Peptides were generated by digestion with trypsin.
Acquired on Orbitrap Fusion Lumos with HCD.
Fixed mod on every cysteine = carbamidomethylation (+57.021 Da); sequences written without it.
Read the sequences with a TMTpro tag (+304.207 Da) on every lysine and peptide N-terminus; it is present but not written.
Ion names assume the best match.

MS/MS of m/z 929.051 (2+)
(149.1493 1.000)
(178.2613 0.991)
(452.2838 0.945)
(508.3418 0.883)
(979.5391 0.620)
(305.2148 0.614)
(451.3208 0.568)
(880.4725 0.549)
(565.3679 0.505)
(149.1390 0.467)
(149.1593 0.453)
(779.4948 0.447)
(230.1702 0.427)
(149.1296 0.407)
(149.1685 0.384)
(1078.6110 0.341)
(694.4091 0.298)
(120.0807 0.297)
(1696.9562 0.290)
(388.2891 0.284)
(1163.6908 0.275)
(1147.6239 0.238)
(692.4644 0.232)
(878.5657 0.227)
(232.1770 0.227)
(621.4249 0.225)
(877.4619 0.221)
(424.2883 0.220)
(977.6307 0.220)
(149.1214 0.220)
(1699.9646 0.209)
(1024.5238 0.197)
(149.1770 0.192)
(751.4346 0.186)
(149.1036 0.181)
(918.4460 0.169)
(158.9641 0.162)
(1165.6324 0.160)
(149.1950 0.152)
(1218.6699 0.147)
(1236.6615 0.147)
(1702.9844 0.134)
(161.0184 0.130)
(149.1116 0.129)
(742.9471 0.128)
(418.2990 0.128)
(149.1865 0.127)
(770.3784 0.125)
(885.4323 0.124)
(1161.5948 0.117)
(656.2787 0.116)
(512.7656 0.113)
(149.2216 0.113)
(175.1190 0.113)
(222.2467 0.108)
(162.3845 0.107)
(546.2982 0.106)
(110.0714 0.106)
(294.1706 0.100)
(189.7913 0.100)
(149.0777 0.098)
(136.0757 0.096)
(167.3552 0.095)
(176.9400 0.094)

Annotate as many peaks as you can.
* 451.3208 = y(1)
* 508.3418 = y(2)
* 621.4249 = y(3)
* 692.4644 = y(4)
* 779.4948 = y(5)
* 878.5657 = y(6)
* 977.6307 = y(7)
* 1163.6908 = y(9)
* 452.2838 = b(1)
* 565.3679 = b(2)
* 694.4091 = b(3)
* 751.4346 = b(4)
* 880.4725 = b(5)
* 979.5391 = b(6)
* 1078.6110 = b(7)
* 1165.6324 = b(8)
* 1147.6239 = b(8)-H2O
* 1218.6699 = b(9)-H2O
* 424.2883 = a(1)
* 120.0807 = F immonium
* 305.2148 = intact tag

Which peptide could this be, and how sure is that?
1. FIEGEVVSALGK (confidence 99%)

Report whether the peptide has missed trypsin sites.
Zero missed sites.